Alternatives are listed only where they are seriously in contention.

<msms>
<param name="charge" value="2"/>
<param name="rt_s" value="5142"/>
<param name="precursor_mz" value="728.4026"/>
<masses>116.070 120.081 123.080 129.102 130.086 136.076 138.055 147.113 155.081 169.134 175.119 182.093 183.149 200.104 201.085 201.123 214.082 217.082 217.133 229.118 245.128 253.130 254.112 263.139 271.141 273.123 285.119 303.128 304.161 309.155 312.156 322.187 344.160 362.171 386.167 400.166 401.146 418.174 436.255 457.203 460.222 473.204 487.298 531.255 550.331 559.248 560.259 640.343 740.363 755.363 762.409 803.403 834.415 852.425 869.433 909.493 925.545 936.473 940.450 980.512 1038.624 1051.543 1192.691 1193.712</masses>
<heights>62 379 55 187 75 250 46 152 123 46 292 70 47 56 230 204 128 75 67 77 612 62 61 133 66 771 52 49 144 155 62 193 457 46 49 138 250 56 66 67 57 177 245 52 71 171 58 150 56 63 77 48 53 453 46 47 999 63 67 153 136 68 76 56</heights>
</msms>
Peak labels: y1 +R 175.119, y4 +LAQ 487.298, y8 925.545, y9 +I 1038.624, b2 +QA 200.104, b3 +A 271.141, b4 +M(ox) 418.174, b5 +I 531.255, b2-H2O 182.093, b3-H2O 253.130, b3-NH3 254.112, b4-H2O 400.166, b4-NH3 401.146
Best hit: QAAM(ox)IPLLDLAQR (prob. 99%)
Modified residues: oxidation on M4 | Calculated mass: 1454.7915 Da | Precursor mass error: -0.6 ppm | Bond coverage: 6 of 12 | Species: Phaeodactylum tricornutum

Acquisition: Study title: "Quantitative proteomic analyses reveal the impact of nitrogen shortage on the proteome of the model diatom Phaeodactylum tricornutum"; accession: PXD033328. Organism of origin: Phaeodactylum tricornutum. 20 µg protein stacked in NuPAGE gel, in-gel trypsin digestion, tip-based strong cation exchange into 4 fractions, C18 desalting; nanoLC (Reprosil C18, 140 min gradient) on Q Exactive HF, data-dependent MS/MS. Experimental condition: strain: Pt1 CCMP2561; material: cells; time: 7 days. Proteolysis: trypsin. Acquisition: HCD on Q Exactive HF.